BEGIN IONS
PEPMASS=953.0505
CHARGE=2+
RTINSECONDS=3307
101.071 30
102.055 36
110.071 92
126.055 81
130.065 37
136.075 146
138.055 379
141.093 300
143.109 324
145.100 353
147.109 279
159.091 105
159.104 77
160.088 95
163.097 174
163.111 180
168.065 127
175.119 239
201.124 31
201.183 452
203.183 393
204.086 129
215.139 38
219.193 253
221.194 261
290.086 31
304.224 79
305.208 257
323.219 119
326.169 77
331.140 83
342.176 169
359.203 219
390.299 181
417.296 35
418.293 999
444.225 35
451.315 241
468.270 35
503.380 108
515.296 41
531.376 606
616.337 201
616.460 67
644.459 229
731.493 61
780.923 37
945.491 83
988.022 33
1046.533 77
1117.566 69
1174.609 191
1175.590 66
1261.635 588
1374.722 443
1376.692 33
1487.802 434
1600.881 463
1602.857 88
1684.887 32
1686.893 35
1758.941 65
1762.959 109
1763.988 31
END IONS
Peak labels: {"y1": 175.119, "y3": 359.203, "y5": 515.296, "y6": 616.337, "y9": 945.491, "y10": 1046.533, "y11": 1117.566, "y12": 1174.609, "y13": 1261.635, "y14": 1374.722, "y15": 1487.802, "b1": 418.293, "b2": 531.376, "b3": 644.459, "b4": 731.493, "y3-NH3": 342.176, "a1": 390.299, "a2": 503.380, "a3": 616.460, "internal IS": 201.124, "Imm-E": 102.055, "whole tag": 305.208}
Proposed peptide: [iTRAQ8plex]-LLISGATSLETGVPSR 0.99
PTMs: an iTRAQ 8-plex tag on the N-terminus | Mass error: -1.1 ppm | Bond coverage: 11 of 15 | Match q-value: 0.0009 | Order not fixed by the main ion series: S8-E10, G12-V13, P14-S15

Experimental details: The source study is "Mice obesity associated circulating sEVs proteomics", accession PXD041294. The study asks how obesity changes the protein cargo of circulating small extracellular vesicles (sEVs) and how this affects breast cancer. Plasma sEVs from C57BL/6 mice fed a high fat diet or a matched control diet (4 female and 4 male each) were profiled by iTRAQ 8-plex quantitative proteomics, with all groups pooled into one labelled mixture. The protease used was trypsin. Data were collected on Q Exactive.